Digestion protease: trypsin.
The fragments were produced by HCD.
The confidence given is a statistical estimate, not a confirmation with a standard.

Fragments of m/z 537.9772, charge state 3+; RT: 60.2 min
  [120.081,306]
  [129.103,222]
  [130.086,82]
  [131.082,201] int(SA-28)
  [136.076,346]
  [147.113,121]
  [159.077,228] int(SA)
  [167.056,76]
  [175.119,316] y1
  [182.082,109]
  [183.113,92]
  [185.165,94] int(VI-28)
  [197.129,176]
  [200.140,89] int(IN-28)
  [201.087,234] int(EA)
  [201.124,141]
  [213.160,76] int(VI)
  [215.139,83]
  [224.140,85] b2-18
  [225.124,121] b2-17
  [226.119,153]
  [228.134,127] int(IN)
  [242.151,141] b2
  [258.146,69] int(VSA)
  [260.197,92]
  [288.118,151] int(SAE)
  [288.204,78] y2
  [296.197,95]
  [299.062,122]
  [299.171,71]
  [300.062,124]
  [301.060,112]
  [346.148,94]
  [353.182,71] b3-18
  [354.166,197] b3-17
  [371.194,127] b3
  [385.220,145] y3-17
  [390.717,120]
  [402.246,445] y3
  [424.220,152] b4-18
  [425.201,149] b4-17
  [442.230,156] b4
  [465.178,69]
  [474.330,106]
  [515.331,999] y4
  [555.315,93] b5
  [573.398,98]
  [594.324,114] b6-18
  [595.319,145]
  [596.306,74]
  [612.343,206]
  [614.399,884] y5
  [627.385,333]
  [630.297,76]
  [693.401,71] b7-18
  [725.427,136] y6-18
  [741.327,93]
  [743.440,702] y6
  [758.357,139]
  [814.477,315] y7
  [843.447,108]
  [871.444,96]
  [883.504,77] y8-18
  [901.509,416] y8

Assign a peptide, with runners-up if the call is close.
QLEAIGVSAEVINLR (almost certain)

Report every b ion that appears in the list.
b2, b3, b4 and b5.